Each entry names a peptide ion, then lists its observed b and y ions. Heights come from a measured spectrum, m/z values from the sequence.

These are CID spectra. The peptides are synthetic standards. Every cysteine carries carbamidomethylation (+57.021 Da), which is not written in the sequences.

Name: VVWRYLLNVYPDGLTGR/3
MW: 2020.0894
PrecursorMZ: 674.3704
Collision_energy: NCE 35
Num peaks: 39
232.1404 1 y2
271.1659 1 b4++
333.1881 2 y3
352.6976 1 b5++
358.1903 21 y7++
385.2234 1 b3
409.2396 1 b6++
439.7220 13 y8++
446.2722 1 y4
465.7816 1 b7++
489.2562 1 y9++
503.2936 5 y5
522.8031 16 b8++
541.3245 1 b4
546.2776 2 y10++
572.3373 48 b9++
602.8196 2 y11++
618.3206 6 y6
653.8690 32 b10++
659.3617 1 y12++
704.3879 1 b5
715.3734 100 y7
740.8934 1 y13++
759.9088 1 b12++
788.4196 1 b13++
817.4719 2 b6
844.9616 2 b14++
878.4366 20 y8
895.4854 1 b15++
911.9836 4 y15++
923.9962 1 b16++
930.5560 3 b7
961.5178 1 y16++
977.5051 2 y9
1044.5989 6 b8
1091.5480 1 y10
1143.6674 19 b9
1204.6321 1 y11
1306.7307 8 b10

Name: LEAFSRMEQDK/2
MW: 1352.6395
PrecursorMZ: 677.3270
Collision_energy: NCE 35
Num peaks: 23
243.1339 22 b2
262.1397 19 y2
314.1711 8 b3
325.6443 1 y5++
390.1983 9 y3
418.2102 6 b7++
447.2109 3 y7++
519.2409 21 y4
546.7607 9 b9++
548.2715 7 b5
556.2637 100 y9++
620.7850 46 y10++
650.2814 54 y5
704.3726 13 b6
806.3825 15 y6
835.4131 16 b7
893.4146 24 y7
964.4557 41 b8
1040.4829 12 y8
1092.5143 24 b9
1111.5200 30 y9
1207.5413 51 b10
1240.5626 3 y10

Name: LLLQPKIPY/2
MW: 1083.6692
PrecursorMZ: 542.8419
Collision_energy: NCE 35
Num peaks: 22
182.0812 1 y1
227.1754 28 b2
279.1339 75 y2
309.1865 1 y5++
340.2595 15 b3
347.2365 1 b6++
373.2158 1 y6++
392.2180 4 y3
403.7786 1 b7++
429.7578 31 y7++
452.3049 20 b8++
468.3181 32 b4
486.2999 2 y8++
520.3130 4 y4
565.3708 1 b5
617.3657 100 y5
693.4658 3 b6
745.4243 21 y6
806.5499 88 b7
858.5084 27 y7
903.6026 1 b8
971.5924 1 y8

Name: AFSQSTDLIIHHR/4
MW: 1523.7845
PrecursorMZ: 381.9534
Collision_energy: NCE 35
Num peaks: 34
150.4171 1 y3+++
156.5926 1 y2++
175.1190 2 y1
188.1118 1 y4+++
219.1128 20 b2
225.1220 1 y3++
263.5012 3 y6+++
281.6641 6 y4++
301.8435 5 y7+++
306.1448 2 b3
312.1779 5 y2
335.5261 12 y8+++
338.2061 15 y5++
364.5367 14 y9+++
394.7481 21 y6++
407.2229 1 y10+++
434.2034 5 b4
436.2336 46 y11+++
449.2368 1 y3
450.8982 1 b12+++
452.2616 100 y7++
485.2564 4 y12+++
502.7854 24 y8++
521.2354 21 b5
546.3015 12 y9++
562.3209 1 y4
607.3142 1 b11++
610.3307 1 y10++
622.2831 1 b6
675.4049 1 y5
737.3101 1 b7
788.4890 1 y6
850.3941 1 b8
1004.5636 1 y8

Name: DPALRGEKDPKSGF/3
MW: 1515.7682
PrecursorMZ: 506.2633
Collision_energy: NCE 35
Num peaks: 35
166.0863 4 y1
213.0870 4 b2
219.6210 1 y4++
223.1077 2 y2
268.1474 3 y5++
277.1583 1 b5++
284.1241 6 b3
310.1397 2 y3
325.6609 3 y6++
370.1903 3 b7++
397.2082 1 b4
434.2378 88 b8++
438.2347 4 y4
454.2296 1 y8++
482.7404 10 y9++
491.7513 79 b9++
535.2875 100 y5
540.2776 1 b10++
553.3093 2 b5
560.7909 9 y10++
604.3251 6 b11++
610.3307 1 b6
617.3329 21 y11++
647.8411 2 b12++
650.3144 10 y6
652.8515 35 y12++
676.3519 5 b13++
701.3779 6 y13++
739.3734 7 b7
778.4094 2 y7
867.4683 4 b8
907.4520 1 y8
964.4734 1 y9
982.4952 2 b9
1079.5480 1 b10